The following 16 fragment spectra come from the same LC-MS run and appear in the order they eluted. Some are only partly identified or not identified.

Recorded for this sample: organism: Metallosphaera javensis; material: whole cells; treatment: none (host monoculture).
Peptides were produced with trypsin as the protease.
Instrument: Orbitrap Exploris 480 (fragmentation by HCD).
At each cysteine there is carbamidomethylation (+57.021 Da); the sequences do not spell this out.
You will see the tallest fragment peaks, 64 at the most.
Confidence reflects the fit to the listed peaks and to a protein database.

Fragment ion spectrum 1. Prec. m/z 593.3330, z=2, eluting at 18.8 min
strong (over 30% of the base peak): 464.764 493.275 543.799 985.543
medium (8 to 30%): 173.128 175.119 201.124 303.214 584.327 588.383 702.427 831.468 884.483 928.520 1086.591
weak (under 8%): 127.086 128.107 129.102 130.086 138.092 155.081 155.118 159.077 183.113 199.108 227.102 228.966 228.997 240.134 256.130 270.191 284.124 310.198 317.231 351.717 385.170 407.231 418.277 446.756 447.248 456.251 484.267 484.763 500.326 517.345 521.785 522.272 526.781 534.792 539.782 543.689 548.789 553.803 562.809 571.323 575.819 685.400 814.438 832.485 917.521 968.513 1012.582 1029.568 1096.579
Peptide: VTGPENAVTK(me)R (very likely, 90%)
Assigned peaks: 493.28 y9^2, 543.80 y10^2, 985.54 y9, 464.76 y8^2, 173.13 a2, 702.43 y6, 175.12 y1, 201.12 b2, 928.52 y8, 584.33 parent-H2O^2, 588.38 y5, 1086.59 y10, 831.47 y7, 484.76 y9-NH3^2, 240.13 b3-H2O, 418.28 y3, 517.35 y4, 534.79 y10-H2O^2, 183.11 b2-H2O, 456.25 y8-NH3^2, 351.72 y6^2, 284.12 internal GPE, 968.51 y9-NH3, 127.09 internal GP-CO, 484.27 y9-H2O^2, 227.10 internal PE, 155.08 internal GP, 407.23 y7-H2O^2, 385.17 internal TGPE, 317.23 y2, 199.11 internal PE-CO, 685.40 y6-NH3, 256.13 internal TGP, 159.08 internal TG, 814.44 y7-NH3

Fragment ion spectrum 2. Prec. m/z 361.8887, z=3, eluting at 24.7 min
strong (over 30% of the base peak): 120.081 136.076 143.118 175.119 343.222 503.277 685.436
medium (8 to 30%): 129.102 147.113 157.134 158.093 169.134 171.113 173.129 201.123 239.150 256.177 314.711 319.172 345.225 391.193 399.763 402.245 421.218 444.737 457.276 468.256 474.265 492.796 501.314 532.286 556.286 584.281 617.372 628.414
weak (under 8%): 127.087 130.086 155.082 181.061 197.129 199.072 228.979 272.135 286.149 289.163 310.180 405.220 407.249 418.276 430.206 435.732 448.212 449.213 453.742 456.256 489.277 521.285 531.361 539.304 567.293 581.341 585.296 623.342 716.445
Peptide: VADIGPITK(me)R (very likely, 90%)
Assigned peaks: 175.12 y1, 143.12 a2, 343.22 y6^2, 685.44 y6, 399.76 y7^2, 314.71 y5^2, 171.11 b2, 492.80 y9^2, 628.41 y5, 457.28 y8^2, 158.09 y1-NH3, 418.28 y3, 531.36 y4

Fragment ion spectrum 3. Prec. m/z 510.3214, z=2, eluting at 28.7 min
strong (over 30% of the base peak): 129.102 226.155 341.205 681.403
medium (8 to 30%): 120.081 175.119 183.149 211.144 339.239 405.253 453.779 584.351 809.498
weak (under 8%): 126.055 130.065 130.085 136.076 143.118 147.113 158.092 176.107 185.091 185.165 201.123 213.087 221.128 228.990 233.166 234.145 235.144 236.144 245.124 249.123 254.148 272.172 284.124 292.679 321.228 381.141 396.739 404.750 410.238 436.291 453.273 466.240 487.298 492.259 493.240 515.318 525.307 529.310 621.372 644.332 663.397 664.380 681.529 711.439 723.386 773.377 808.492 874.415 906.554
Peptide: LPKPPSKPR (near certain, 99%)
Assigned peaks: 681.40 y6, 341.21 y6^2, 226.16 internal PK, 584.35 y5, 809.50 y7, 183.15 a2, 211.14 b2, 175.12 y1, 339.24 b3, 405.25 y7^2, 453.78 y8^2, 906.55 y8, 292.68 y5^2, 664.38 y6-NH3, 321.23 b3-H2O, 185.09 internal PS, 272.17 y2, 158.09 y1-NH3, 663.40 y6-H2O, 410.24 internal KPPS, 487.30 y4, 436.29 b4, 396.74 y7-NH3^2

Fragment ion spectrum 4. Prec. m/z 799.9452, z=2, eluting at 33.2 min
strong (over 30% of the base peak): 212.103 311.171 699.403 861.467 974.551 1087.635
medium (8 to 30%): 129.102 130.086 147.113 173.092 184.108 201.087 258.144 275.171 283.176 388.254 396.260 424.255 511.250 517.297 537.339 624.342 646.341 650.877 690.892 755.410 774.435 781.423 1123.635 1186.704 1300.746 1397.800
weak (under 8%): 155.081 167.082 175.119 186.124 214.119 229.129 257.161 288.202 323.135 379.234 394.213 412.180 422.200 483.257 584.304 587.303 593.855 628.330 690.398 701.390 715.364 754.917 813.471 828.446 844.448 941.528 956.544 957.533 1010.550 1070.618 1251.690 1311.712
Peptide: AEPNVILSKEELQK selected as M+1 (near certain, 99%)
Assigned peaks: 212.10 internal PN, 699.40 y12^2, 311.17 internal PNV, 974.55 y8, 1087.64 y9, 861.47 y7, 424.26 internal PNVI, 173.09 a2, 1186.70 y10, 511.25 b5, 147.11 y1, 201.09 b2, 1397.80 y12, 774.44 y6, 129.10 y1-H2O, 646.34 y5, 690.89 y12-NH3^2, 258.14 y2-NH3, 1300.75 y11, 184.11 internal PN-CO, 517.30 y4, 755.41 y13-NH3^2, 275.17 y2, 130.09 y1-NH3, 388.25 y3, 537.34 internal PNVIL, 650.88 y11^2, 257.16 y2-H2O, 412.18 b4, 186.12 internal NV-CO, 957.53 y8-NH3, 593.86 y10^2, 483.26 a5, 1070.62 y9-NH3, 214.12 internal NV, 956.54 y8-H2O, 628.33 y5-H2O, 844.45 y7-NH3, 754.92 y13-H2O^2, 690.40 y12-H2O^2

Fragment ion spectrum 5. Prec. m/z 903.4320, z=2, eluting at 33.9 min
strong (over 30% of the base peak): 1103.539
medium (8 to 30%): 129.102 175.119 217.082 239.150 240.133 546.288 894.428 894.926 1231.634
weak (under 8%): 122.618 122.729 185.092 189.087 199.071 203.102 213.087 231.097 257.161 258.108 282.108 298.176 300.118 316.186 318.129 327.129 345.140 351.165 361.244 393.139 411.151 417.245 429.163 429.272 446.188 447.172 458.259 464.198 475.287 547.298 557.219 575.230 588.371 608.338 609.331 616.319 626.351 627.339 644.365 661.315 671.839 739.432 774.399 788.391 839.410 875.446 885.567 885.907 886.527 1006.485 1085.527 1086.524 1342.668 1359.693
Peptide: unassigned

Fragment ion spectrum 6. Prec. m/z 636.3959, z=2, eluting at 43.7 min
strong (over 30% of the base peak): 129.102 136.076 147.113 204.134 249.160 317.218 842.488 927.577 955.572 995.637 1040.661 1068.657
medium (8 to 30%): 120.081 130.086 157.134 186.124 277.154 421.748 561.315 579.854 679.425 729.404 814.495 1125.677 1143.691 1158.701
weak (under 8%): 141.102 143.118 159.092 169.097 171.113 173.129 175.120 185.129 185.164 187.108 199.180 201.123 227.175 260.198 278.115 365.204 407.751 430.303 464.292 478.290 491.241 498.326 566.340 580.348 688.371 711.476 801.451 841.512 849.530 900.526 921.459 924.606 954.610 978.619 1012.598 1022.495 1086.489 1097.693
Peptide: IYAGRPAIIIGK (near certain, 99%)
Assigned peaks: 204.13 y2, 955.57 b9, 842.49 b8, 927.58 a9, 129.10 y1-H2O, 1040.66 a10, 1068.66 b10, 136.08 Y immonium, 147.11 y1, 317.22 y3, 995.64 y10, 249.16 a2, 130.09 y1-NH3, 814.50 a8, 1125.68 b11, 186.12 y2-H2O, 1158.70 y11, 729.40 b7, 277.15 b2, 157.13 internal AI-CO, 579.85 y11^2, 561.32 b5, 421.75 b8^2, 430.30 y4, 187.11 y2-NH3, 924.61 y9, 143.12 internal IG-CO, 711.48 y7, 169.10 internal PA, 185.13 internal AI, 199.18 internal II-CO, 365.20 b7^2, 141.10 internal PA-CO, 171.11 internal IG, 478.29 b9^2, 498.33 y10^2, 227.18 internal II

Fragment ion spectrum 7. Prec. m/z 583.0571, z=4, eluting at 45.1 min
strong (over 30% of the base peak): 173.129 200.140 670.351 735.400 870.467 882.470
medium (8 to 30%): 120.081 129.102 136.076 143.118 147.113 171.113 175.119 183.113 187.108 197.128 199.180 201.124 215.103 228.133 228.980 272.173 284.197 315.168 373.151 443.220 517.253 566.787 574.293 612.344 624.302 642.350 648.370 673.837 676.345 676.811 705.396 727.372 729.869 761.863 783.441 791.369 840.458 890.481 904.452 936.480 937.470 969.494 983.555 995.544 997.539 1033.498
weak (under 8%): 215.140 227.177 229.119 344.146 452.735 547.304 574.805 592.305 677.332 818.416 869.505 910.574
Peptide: SLNLK(me)GNE(me)VVDVELDEM(ox)KPR (toss-up, 55%)
Assigned peaks: 173.13 a2, 624.30 y10^2, 791.37 y6, 201.12 b2, 904.45 y7, 272.17 y2, 1033.50 y8, 673.84 y11^2, 566.79 y9^2, 727.37 y6-CH4SO, 676.35 y5, 840.46 y7-CH4SO, 517.25 y8^2, 175.12 y1, 612.34 y5-CH4SO, 983.56 b9, 183.11 b2-H2O, 315.17 b3, 547.30 y4, 592.31 y10-CH4SO^2, 452.74 y7^2, 344.15 internal DVE

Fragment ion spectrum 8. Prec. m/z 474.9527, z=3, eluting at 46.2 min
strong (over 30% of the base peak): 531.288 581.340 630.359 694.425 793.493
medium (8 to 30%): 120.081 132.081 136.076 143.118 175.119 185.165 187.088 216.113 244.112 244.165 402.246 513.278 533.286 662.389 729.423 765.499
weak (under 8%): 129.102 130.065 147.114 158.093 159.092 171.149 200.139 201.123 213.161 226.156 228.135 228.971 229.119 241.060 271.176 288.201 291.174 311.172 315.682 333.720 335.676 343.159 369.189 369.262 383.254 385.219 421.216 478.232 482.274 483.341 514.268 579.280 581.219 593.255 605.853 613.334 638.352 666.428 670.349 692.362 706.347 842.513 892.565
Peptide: none found

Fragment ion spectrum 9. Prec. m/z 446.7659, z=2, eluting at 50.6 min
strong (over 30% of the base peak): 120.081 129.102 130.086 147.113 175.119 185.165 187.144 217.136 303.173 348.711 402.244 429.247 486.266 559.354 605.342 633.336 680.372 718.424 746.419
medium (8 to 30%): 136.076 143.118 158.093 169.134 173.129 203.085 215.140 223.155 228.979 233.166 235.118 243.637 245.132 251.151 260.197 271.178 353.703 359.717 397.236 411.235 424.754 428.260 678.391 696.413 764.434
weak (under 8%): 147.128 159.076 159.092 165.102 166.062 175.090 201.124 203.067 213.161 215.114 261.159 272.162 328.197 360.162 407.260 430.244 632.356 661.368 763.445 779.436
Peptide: TIRDFLK (toss-up, 55%); else TIRDFIK (long shot, 30%)
These differ only by I and L, which have the same mass.
Assigned peaks, assuming the first: 147.11 y1, 633.34 b5, 130.09 y1-NH3, 129.10 y1-H2O, 120.08 F immonium, 746.42 b6, 718.42 a6, 486.27 b4, 187.14 a2, 605.34 a5, 215.14 b2, 678.39 y5, 260.20 y2, 243.64 b4^2, 661.37 y5-NH3

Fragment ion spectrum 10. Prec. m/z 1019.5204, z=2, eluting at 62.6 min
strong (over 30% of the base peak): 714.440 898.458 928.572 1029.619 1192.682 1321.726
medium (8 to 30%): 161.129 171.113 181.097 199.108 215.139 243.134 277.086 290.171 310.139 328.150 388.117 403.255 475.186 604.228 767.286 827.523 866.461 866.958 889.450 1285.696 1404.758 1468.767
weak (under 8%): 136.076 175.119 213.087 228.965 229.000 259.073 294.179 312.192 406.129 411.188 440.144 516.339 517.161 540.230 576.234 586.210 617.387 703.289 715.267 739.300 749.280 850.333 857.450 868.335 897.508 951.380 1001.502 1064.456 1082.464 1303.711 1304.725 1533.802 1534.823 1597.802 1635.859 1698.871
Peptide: LEPTEM(ox)EYTTLPTLIEK(me) (likely, 75%); else LEPTEM(ox)EYTTLPTLIE(me)K (long shot, 15%)
Localization is not certain.
Assigned peaks, assuming the first: 714.44 y6, 1029.62 y9, 898.46 y15^2, 1192.68 y10, 928.57 y8, 1321.73 y11, 827.52 y7, 310.14 internal EPT-H2O, 604.23 internal PTEM(ox)E, 866.96 y15-CH4SO^2 iso1, 328.15 internal EPT, 199.11 internal PT, 866.46 y15-CH4SO^2, 1468.77 y12, 475.19 internal PTEM(ox), 290.17 y2, 403.26 y3, 181.10 internal PT-H2O, 1404.76 y12-CH4SO, 171.11 internal PT-CO, 215.14 a2, 889.45 y15-H2O^2, 243.13 b2, 161.13 y1, 277.09 internal EM(ox), 388.12 internal EM(ox)E-H2O, 1597.80 y13, 516.34 y4, 1533.80 y13-CH4SO, 259.07 internal EM(ox)-H2O, 136.08 Y immonium, 406.13 internal EM(ox)E, 1304.73 y11-H2O iso1, 1303.71 y11-H2O, 312.19 a3, 617.39 y5

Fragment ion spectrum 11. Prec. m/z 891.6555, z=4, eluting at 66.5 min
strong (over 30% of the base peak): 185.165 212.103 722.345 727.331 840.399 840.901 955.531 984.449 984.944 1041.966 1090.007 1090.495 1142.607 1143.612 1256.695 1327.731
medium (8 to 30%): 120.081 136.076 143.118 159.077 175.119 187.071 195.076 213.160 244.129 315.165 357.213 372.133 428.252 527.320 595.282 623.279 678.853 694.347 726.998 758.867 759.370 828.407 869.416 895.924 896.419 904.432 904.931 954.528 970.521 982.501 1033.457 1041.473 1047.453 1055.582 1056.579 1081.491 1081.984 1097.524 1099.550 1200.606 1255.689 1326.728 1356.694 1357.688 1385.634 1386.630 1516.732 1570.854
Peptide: GEVEAHVFIDSSNPNCQYCGVTEK(me)FMEFVR (very likely, 85%)
Assigned peaks: 727.33 y17^3 iso1, 984.94 y15^2 iso1, 722.35 b7, 840.90 y13^2 iso1, 984.45 y15^2, 1041.97 y16^2 iso1, 840.40 y13^2, 759.37 y12^2 iso1, 869.42 b8, 727.00 y17^3, 904.93 y14^2 iso1, 758.87 y12^2, 623.28 b6, 175.12 y1, 1081.98 y17-NH3^2 iso1, 1386.63 b13 iso1, 1041.47 y16^2, 1385.63 b13, 982.50 b9, 1097.52 b10, 1200.61 y9, 187.07 b2, 904.43 y14^2, 828.41 y6, 120.08 F immonium, 896.42 y14-NH3^2 iso1, 678.85 y11^2, 159.08 a2, 1357.69 y11 iso1, 1356.69 y11, 136.08 Y immonium, 1516.73 y12, 372.13 internal PNC, 595.28 a6, 970.52 y7, 1099.55 y8, 895.92 y14-NH3^2, 1081.49 y17-NH3^2, 694.35 a7

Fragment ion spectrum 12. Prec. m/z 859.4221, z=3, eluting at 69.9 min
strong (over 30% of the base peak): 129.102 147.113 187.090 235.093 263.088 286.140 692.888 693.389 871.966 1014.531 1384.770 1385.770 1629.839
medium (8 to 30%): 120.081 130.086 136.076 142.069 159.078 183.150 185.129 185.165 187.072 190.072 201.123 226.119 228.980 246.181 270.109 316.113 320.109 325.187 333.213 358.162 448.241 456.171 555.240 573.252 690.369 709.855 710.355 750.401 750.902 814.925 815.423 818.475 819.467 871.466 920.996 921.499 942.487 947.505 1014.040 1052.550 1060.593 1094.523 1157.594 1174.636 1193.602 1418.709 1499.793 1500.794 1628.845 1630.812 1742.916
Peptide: no peptide assigned

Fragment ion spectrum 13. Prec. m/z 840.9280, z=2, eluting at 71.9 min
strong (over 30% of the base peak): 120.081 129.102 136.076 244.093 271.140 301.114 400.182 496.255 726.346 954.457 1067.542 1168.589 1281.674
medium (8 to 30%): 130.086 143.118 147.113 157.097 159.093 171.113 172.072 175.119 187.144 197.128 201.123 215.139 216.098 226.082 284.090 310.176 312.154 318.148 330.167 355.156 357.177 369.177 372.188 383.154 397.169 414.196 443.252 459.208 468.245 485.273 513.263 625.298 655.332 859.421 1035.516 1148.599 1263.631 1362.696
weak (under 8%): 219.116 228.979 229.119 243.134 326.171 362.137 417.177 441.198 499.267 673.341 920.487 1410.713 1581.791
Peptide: none found

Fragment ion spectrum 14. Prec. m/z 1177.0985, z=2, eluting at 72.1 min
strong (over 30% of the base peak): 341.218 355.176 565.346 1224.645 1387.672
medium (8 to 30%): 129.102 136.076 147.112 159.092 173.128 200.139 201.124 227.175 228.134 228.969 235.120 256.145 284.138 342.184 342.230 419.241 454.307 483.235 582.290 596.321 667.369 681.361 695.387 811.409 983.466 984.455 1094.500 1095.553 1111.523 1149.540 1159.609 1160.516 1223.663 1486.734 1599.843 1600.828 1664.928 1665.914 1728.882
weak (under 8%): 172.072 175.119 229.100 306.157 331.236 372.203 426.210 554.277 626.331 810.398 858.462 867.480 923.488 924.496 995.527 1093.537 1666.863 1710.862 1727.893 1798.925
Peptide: SIAPWAQLVYIQGDMDPHALK (near certain, 98%)
Assigned peaks: 565.35 y5, 1387.67 y12, 341.22 internal QLV, 355.18 internal APW, 483.24 internal PWAQ, 1486.73 y13, 596.32 internal PWAQL, 983.47 y9, 811.41 y7, 695.39 internal PWAQLV, 1111.52 y10, 129.10 y1-H2O, 1095.55 b20-NH3^2, 1599.84 y14, 201.12 b2, 173.13 a2, 1094.50 y10-NH3, 1728.88 y15 iso1, 147.11 y1, 136.08 Y immonium, 159.09 W immonium, 419.24 internal PHAL, 306.16 internal PHA, 331.24 y3, 1727.89 y15, 867.48 b8, 1710.86 y15-NH3, 1798.93 y16, 626.33 b6

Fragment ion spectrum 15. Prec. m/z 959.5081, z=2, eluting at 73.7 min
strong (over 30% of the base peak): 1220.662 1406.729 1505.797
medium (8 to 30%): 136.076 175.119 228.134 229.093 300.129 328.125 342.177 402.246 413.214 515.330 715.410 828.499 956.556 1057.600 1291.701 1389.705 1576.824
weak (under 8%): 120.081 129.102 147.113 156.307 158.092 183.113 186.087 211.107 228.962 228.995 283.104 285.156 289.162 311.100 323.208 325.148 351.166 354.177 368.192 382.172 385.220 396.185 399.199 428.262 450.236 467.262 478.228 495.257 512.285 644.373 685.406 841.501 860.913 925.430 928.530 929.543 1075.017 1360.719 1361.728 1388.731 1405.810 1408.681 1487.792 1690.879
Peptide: LNNAVN(deam)AYTQIAEILNR (near certain, 99%)
Assigned peaks: 1406.73 y12, 1220.66 y10, 1505.80 y13, 1291.70 y11, 228.13 b2, 342.18 b3, 1057.60 y9, 413.21 b4, 715.41 y6, 300.13 internal NNA, 136.08 Y immonium, 402.25 y3, 229.09 internal NN, 956.56 y8, 1389.71 y12-NH3, 175.12 y1, 828.50 y7, 515.33 y4, 1576.82 y14, 644.37 y5, 385.22 y3-NH3, 325.15 b3-NH3, 186.09 internal NA, 285.16 internal NAV, 396.19 b4-NH3, 158.09 y1-NH3, 289.16 y2, 399.20 internal NNAV, 512.29 b5, 495.26 b5-NH3, 211.11 b2-NH3, 1690.88 y15, 1487.79 y13-H2O

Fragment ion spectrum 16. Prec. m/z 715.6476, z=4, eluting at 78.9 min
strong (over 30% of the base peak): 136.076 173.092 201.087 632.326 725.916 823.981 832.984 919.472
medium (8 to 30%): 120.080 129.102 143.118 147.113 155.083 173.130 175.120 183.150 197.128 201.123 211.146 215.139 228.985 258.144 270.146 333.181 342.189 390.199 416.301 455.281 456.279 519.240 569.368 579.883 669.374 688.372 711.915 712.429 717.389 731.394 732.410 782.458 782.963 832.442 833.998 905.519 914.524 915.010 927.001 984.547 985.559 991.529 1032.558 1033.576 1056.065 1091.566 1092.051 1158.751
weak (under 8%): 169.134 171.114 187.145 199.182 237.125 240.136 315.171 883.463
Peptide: K(me)PNEGLLKALSDGLLTYLSTVIEGGEK (toss-up, 50%); else KPNEGLLK(me)ALSDGLLTYLSTVIEGGEK (long shot, 20%); else KPNEGLLKALSD(me)GLLTYLSTVIEGGEK (long shot, 10%); else KPNE(me)GLLKALSDGLLTYLSTVIEGGEK (long shot, 5%)
Localization is not certain.
Assigned peaks, assuming the first: 136.08 Y immonium, 725.92 b14^2, 823.98 b16-H2O^2, 919.47 y9, 632.33 y6, 832.98 b16^2, 129.10 y1-H2O, 669.37 b13^2, 143.12 internal GL-CO, 731.39 y7, 782.96 b15^2 iso1, 782.46 b15^2, 832.44 y8, 201.12 internal LS, 215.14 internal LT, 197.13 internal LT-H2O, 914.52 b17^2, 147.11 y1, 1032.56 y10, 390.20 y4, 519.24 y5, 258.14 y2-H2O, 173.13 internal LS-CO, 905.52 b17-H2O^2, 333.18 y3, 315.17 y3-H2O, 171.11 internal GL, 187.15 internal LT-CO